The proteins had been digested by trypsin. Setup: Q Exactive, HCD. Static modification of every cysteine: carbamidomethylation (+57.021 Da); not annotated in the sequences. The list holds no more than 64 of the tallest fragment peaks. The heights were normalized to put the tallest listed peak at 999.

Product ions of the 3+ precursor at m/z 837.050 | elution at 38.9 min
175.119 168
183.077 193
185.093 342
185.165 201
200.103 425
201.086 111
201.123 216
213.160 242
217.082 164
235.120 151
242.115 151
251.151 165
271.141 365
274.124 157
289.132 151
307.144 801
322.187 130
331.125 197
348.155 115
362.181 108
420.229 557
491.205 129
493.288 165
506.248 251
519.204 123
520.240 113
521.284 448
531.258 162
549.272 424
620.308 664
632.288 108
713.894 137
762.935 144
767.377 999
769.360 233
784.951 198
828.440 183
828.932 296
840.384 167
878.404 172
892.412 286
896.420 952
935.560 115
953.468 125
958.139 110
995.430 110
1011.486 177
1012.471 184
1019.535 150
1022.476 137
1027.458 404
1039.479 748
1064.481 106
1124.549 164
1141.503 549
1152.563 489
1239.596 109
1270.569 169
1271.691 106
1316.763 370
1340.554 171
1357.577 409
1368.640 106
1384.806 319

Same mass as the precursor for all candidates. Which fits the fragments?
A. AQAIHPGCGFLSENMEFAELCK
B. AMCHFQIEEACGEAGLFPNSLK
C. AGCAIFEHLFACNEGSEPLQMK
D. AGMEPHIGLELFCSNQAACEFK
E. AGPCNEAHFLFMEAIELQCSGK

A. Compare the matched b and y ions: 18 for A, 0 for B, 0 for C, 1 for D and 0 for E.

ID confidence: 0.99
Ions assigned:
| m/z | ion |
|---|---|
| 307.144 | y2 |
| 420.229 | y3 |
| 549.272 | y4 |
| 620.308 | y5 |
| 767.377 | y6 |
| 896.420 | y7 |
| 1027.458 | y8 |
| 1141.503 | y9 |
| 1357.577 | y11 |
| 200.103 | b2 |
| 271.141 | b3 |
| 521.284 | b5 |
| 892.412 | b9 |
| 1039.479 | b10 |
| 520.240 | b10++ |
| 1152.563 | b11 |
| 1239.596 | b12 |
| 1368.640 | b13 |
| 289.132 | y2-H2O |
| 531.258 | y4-H2O |
| 878.404 | y7-H2O |
| 1340.554 | y11-NH3 |
| 183.077 | b2-NH3 |
| 493.288 | a5 |
| 1011.486 | a10 |
| 201.086 | internal AE |
| 201.123 | internal LS |
| 217.082 | internal SE |
| 235.120 | internal HP |
| 251.151 | internal IH |
| 274.124 | internal LC |
| 322.187 | internal AIH |
| 331.125 | internal SEN |
| 348.155 | internal EFA |
| 519.204 | internal PGCGF |
| 632.288 | internal PGCGFL |